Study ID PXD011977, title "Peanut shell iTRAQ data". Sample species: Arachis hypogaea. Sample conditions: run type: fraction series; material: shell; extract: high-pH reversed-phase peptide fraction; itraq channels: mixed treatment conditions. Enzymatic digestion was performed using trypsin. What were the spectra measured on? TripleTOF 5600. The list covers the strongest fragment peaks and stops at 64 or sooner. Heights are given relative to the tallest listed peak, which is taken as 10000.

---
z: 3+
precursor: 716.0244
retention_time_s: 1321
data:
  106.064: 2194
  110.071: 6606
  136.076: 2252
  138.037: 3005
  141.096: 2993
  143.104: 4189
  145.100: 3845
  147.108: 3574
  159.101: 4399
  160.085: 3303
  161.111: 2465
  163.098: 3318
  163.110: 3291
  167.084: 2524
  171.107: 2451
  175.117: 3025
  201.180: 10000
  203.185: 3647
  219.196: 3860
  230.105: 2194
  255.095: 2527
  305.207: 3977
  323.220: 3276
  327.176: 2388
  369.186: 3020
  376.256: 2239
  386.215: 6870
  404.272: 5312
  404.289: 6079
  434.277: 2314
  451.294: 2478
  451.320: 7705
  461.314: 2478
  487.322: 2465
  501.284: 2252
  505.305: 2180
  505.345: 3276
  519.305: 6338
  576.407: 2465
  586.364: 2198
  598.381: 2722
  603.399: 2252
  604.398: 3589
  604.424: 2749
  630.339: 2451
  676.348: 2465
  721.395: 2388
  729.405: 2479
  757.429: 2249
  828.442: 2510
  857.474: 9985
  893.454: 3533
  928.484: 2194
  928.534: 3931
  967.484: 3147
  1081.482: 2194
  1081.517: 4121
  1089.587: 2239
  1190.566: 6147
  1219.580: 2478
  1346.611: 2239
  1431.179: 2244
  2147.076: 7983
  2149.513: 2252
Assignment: [+304.2054]-VDFEGN[+0.9840]GGHAGAVLMPNR
Estimated confidence: fairly confident
Other possibilities: none
Elemental formula: C85[13C]7H144N27[15N]O29S
Cleavages seen: 10 of 17
Precursor neutral mass: 2145.051 Da
Order not fixed by the main ion series: F3-N6, H9-A10, L14-M15, P16-N17
Assigned peaks: 110.07 = immonium H, 175.12 = y1, 369.19 = y3-NH3, 386.22 = y3, 404.29 = b1, 519.31 = b2, 630.34 = y5, 729.41 = y6, 857.47 = y8, 967.48 = b6, 1081.52 = b8, 1346.61 = b11